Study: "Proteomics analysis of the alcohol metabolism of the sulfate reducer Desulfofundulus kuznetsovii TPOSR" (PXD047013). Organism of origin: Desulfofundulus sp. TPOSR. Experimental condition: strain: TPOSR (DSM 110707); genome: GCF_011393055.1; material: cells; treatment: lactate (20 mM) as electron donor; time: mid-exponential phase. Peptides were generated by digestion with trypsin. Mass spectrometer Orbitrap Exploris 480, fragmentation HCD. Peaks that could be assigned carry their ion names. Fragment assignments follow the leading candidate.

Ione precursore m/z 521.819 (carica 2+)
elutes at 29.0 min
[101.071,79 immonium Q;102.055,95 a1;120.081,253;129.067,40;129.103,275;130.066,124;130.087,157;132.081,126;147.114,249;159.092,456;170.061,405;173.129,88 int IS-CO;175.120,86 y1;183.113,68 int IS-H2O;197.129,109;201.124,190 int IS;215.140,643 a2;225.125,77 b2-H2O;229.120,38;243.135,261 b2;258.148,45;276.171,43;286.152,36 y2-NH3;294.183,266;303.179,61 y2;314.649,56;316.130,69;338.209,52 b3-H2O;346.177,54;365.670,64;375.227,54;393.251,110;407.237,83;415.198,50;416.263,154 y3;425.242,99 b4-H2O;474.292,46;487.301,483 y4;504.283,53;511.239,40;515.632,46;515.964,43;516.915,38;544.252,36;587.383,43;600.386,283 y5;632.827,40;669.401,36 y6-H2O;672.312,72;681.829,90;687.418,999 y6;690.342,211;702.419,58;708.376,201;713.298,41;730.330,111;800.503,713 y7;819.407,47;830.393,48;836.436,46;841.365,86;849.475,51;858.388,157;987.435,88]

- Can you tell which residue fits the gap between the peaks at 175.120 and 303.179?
  They sit 128.059 apart, and that matches glutamine (Q) (residue mass 128.059).

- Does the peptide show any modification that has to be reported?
  The answer is no.

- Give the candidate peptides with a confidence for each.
  EIISLAIQR (very strong)
Apparently also in the isolation window: WDRNTGQWEVFK [z=3] - y1 147.114, y2 294.183, y3 393.251, y5 708.376, b6 730.330, y6 836.436, b7 858.388